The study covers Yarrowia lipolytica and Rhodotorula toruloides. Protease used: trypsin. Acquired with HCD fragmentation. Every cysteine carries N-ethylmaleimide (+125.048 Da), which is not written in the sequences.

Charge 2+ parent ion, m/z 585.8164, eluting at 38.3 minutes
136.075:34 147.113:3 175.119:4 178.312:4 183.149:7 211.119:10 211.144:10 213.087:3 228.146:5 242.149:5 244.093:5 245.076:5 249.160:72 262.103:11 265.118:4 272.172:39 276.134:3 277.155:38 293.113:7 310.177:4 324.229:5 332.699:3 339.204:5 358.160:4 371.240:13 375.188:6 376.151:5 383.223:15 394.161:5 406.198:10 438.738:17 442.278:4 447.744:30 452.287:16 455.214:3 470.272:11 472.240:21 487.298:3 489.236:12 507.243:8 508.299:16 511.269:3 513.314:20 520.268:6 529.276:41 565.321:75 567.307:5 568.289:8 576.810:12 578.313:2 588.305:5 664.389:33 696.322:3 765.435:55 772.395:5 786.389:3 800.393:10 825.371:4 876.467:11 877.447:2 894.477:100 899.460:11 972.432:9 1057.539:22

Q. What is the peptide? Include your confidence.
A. LYETVGHVPR (firm)

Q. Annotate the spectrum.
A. 894.477 -> y8, 565.321 -> y5, 249.160 -> a2, 765.435 -> y7, 529.276 -> y9 2+, 272.172 -> y2, 277.155 -> b2, 136.075 -> immonium Y, 664.389 -> y6, 447.744 -> y8 2+, 1057.539 -> y9, 438.738 -> y8-H2O 2+, 508.299 -> y4, 383.223 -> y7 2+, 371.240 -> y3, 576.810 -> precursor-H2O 2+, 489.236 -> b4-H2O, 876.467 -> y8-H2O, 899.460 -> b8, 800.393 -> b7, 406.198 -> b3, 507.243 -> b4, 293.113 -> internal-YE, 520.268 -> y9-H2O 2+, 394.161 -> internal-YET, 772.395 -> a7, 588.305 -> b5-H2O, 376.151 -> internal-YET-H2O, 265.118 -> internal-YE-CO, 175.119 -> y1, 332.699 -> y6 2+, 877.447 -> y8-NH3

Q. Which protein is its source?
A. Eukaryotic translation initiation factor 3 subunit F (RHTO0S_02e01442g, A0A061AGY6, Rhodotorula toruloides), residues 247 to 256; number of other genes with the same peptide: 2.

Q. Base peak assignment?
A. That peak, m/z 894.477, is y8: the last 8 residues (ETVGHVPR), charge 1+.